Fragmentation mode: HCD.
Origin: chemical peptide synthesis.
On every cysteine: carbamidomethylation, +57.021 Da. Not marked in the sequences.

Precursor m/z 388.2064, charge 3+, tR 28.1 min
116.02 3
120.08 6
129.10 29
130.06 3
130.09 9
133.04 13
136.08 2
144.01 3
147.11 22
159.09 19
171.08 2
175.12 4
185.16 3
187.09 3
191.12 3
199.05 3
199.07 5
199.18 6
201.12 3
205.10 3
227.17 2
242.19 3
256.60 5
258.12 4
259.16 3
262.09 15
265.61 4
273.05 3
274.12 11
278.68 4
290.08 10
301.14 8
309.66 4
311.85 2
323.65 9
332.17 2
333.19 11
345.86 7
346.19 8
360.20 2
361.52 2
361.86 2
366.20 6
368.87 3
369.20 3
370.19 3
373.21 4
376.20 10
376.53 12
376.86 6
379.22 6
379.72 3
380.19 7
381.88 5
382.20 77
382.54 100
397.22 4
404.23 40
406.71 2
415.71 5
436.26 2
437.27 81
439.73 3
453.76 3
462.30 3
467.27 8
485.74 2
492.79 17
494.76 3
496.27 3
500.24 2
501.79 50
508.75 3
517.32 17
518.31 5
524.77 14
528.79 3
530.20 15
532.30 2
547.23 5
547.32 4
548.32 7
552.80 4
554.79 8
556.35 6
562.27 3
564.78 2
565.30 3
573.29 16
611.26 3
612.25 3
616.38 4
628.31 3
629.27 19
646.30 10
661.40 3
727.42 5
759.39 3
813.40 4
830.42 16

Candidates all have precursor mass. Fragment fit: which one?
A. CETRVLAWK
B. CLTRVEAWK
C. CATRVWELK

A
b and y ion matches: 18 for A, 10 for B and 3 for C.

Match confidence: confident, 99%
Identified fragments: 382.54: precursor-17^3, 437.27: y7^2, 382.20: precursor-18^3, 501.79: y8^2, 404.23: y3, 129.10: y1-18, 147.11: y1, 159.09: immonium W, 629.27: b5-17, 517.32: y4, 492.79: y8-18^2, 830.42: b7, 262.09: a2, 530.20: b4-17, 133.04: a1, 333.19: y2, 274.12: b4^2, 290.08: b2, 646.30: b5, 323.65: b5^2, 130.09: y1-17, 380.19: b6^2, 547.23: b4, 415.71: b7^2, 616.38: y5, 813.40: b7-17, 258.12: int AW, 265.61: b4-17^2, 508.75: b8^2, 259.16: y4^2, 759.39: b6, 406.71: b7-18^2, 500.24: b8-17^2